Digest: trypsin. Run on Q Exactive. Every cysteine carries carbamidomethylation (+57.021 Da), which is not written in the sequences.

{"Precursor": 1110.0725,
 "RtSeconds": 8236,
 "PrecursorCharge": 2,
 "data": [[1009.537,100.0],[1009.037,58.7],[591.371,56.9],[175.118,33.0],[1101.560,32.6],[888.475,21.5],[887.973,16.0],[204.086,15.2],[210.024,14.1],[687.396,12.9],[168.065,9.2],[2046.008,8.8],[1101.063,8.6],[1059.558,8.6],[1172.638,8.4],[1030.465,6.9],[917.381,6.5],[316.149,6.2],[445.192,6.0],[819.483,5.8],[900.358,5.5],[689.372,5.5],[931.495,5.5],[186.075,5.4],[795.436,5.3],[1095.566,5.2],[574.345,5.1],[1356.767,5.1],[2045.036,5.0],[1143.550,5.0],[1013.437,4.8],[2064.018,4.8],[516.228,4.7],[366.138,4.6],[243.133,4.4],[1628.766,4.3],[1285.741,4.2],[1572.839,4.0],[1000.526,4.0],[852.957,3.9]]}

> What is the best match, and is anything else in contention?
SDLEANSEALIQEIDFLRR
Assignment confidence: 99%
Other candidates: none in contention

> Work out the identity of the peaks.
| m/z | ion |
|---|---|
| 175.118 | y1 |
| 243.133 | internal LE |
| 316.149 | b3 |
| 445.192 | b4 |
| 516.228 | b5 |
| 574.345 | y4-NH3 |
| 591.371 | y4 |
| 687.396 | y11++ |
| 689.372 | y5-NH3 |
| 795.436 | y13++ |
| 819.483 | y6 |
| 887.973 | y15++ |
| 888.475 | y15++ isotope |
| 900.358 | b9-NH3 |
| 917.381 | b9 |
| 931.495 | y7-NH3 |
| 1000.526 | y17-NH3++ |
| 1009.037 | y17++ |
| 1009.537 | y17++ isotope |
| 1013.437 | b10-NH3 |
| 1030.465 | b10 |
| 1059.558 | y8-NH3 |
| 1101.063 | precursor-H2O++ |
| 1101.560 | precursor-NH3++ |
| 1143.550 | b11 |
| 1172.638 | y9-NH3 |
| 1356.767 | y11-NH3 |
| 1572.839 | y13-NH3 |
| 1628.766 | b15 |

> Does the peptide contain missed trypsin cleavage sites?
1 altogether: after R18.

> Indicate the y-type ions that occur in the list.
y1, y4, y6, y11, y13, y15 and y17.